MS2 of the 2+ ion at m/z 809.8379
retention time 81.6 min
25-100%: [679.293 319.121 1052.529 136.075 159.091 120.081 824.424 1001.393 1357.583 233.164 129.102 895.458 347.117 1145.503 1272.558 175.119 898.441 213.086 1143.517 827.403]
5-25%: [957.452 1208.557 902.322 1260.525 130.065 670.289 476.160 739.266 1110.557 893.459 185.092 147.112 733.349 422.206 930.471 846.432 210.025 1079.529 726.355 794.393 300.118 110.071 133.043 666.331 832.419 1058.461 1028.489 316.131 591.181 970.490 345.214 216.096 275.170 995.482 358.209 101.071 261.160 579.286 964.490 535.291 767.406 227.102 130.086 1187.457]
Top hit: C(+57.02)WEDAYQMIM(+15.99)GAK
P(correct): 0.99
Molecular formula: C69H103N17O22S3; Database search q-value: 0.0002; Measured neutral mass: 1617.661 Da
Assignments: 147.112 -> y1 | 275.170 -> y3 | 422.206 -> y4 | 535.291 -> y5 | 666.331 -> y6 | 794.393 -> y7 | 957.452 -> y8 | 1028.489 -> y9 | 1143.517 -> y10 | 1272.558 -> y11 | 347.117 -> b2 | 476.160 -> b3 | 591.181 -> b4 | 129.102 -> y1-H2O | 130.086 -> y1-NH3 | 358.209 -> y4-CH4SO | 893.459 -> y8-CH4SO | 964.490 -> y9-CH4SO | 1208.557 -> y11-CH4SO | 133.043 -> a1 | 319.121 -> a2 | 101.071 -> imm. Q | 136.075 -> imm. Y | 159.091 -> imm. W
Probable second peptide in the scan: LFPDSC(+57.02)ATFEQFR, 2+, precursor 809.37. Ions: 175.119 -> y1 | 261.160 -> b2 | 579.286 -> y4 | 726.355 -> y5 | 827.403 -> y6 | 898.441 -> y7 | 1145.503 -> y9 | 1260.525 -> y10 | 1357.583 -> y11

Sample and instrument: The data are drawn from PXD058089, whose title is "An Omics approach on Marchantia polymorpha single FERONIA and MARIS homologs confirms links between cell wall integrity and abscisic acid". The sample comes from Marchantia polymorpha. Conditions of this sample: run type: fraction series; material: thallus with rhizoids; pooled conditions: Tak-1, Tak-2, Mpfer-1, Mpmri-1; extract: strong cation exchange fractionation; fraction: SCX fraction 8. Digestion enzyme: trypsin. Spectra from Q Exactive Plus, fragmentation method HCD.